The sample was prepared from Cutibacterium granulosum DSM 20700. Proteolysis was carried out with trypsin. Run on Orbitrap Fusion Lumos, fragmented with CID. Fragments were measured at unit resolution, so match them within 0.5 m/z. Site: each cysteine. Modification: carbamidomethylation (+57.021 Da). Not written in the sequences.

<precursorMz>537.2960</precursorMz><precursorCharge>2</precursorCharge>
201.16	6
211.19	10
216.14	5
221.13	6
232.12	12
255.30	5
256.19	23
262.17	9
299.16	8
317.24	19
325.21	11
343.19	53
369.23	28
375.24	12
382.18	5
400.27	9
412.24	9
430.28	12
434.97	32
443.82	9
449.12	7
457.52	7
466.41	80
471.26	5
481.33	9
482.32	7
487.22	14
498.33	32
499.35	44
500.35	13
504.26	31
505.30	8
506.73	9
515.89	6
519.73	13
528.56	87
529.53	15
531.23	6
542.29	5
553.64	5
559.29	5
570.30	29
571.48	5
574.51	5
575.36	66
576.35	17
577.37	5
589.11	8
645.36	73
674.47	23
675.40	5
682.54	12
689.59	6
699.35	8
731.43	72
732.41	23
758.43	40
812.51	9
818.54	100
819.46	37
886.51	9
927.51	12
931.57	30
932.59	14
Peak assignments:
256.19,b3
262.17,y2
325.21,b4-H2O
343.19,b4
375.24,y3
382.18,b5-H2O
400.27,b5
466.41,y9++
471.26,a6
481.33,b6-H2O
499.35,b6
500.35,b6 isotope
504.26,y4
505.30,y4 isotope
528.56,precursor-H2O++
542.29,a7
570.30,b7
571.48,b7 isotope
575.36,y5
576.35,y5 isotope
674.47,y6
675.40,y6 isotope
699.35,b8
731.43,y7
732.41,y7 isotope
812.51,b9
818.54,y8
819.46,y8 isotope
927.51,b10
931.57,y9
932.59,y9 isotope
Ranked matches:
#1 AALSGVAELDK | 99%
Modified residues: none
Molecular formula: C46H80N12O17
Monoisotopic mass: 1072.5764 Da
Error: +0.9 ppm
Protein's organism: Cutibacterium granulosum
Stretches of unproven order: none